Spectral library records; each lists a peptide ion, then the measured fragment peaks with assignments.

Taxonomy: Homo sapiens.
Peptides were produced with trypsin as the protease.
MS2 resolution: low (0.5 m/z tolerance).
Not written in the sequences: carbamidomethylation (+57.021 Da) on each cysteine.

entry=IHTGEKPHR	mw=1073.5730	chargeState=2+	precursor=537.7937
MZ           Intensity    annotation
165.00       1
166.08       2
175.03       3            y1
176.92       1
213.99       2
220.02       1
223.11       2            a2
226.11       2
234.00       5
243.16       5
251.02       12           b2
270.98       3
274.97       2
281.00       4
281.93       6
283.04       7
339.71       3
361.16       3
366.18       3
374.10       3
382.15       5
395.16       4
409.20       8            y3 or b4
442.07       16
483.13       21
483.97       30
519.14       31
519.94       99
521.03       75
525.52       45
528.93       100          prec-H2O(2+)
610.17       4
625.39       7
639.05       2
644.78       6
648.66       5
666.25       4
680.74       7
681.47       9
701.81       4
705.79       3
723.35       7            y6
724.60       17
737.16       5
762.57       3
787.34       2
790.52       3
806.44       4            y7-H2O
824.43       29           y7
825.32       6            y7 iso1
826.30       3
838.55       1
900.58       2            b8
932.95       2
954.54       3
961.25       2
993.67       2
1054.50      2
END
Conf.: 0.99